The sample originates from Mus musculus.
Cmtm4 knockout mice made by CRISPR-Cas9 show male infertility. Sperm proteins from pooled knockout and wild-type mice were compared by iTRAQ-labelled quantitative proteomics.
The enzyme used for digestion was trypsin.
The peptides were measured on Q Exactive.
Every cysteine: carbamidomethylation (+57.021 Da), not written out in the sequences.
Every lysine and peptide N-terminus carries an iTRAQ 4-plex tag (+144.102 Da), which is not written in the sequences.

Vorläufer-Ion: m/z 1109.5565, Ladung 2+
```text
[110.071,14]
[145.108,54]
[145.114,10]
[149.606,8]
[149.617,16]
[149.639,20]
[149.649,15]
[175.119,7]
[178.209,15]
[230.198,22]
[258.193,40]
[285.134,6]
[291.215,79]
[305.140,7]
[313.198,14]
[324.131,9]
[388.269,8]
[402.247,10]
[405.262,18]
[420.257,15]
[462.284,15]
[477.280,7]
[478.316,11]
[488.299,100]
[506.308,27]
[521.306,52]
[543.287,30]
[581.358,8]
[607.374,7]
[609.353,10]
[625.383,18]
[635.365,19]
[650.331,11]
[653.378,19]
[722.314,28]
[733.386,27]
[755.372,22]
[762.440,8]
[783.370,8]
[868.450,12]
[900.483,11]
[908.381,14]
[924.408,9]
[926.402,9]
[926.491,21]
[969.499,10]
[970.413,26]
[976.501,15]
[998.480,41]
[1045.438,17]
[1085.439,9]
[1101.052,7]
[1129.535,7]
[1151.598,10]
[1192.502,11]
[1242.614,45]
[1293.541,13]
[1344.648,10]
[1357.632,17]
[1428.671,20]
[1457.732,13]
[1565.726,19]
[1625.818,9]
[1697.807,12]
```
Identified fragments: 488.299 = b3-18, 291.215 = y1, 145.108 = intact tag, 521.306 = y3, 1242.614 = y9, 258.193 = b1, 506.308 = b3, 755.372 = y5, 230.198 = a1, 1428.671 = y11, 635.365 = b4-18, 1565.726 = y12, 653.378 = b4, 405.262 = b2, 625.383 = a4, 1357.632 = y10, 420.257 = y2, 976.501 = b7, 110.071 = immonium H, 1697.807 = b13, 868.450 = y6, 478.316 = a3, 402.247 = y2-18, 969.499 = y7, 324.131 = internal HAD, 783.370 = y12^2+, 1101.052 = p-17^2+, 1129.535 = y8, 285.134 = internal FH
Likeliest peptide: LFTFHADICTLPDTEK and a sodium ion in place of a proton (+21.982 Da), position not fixed by the fragments, high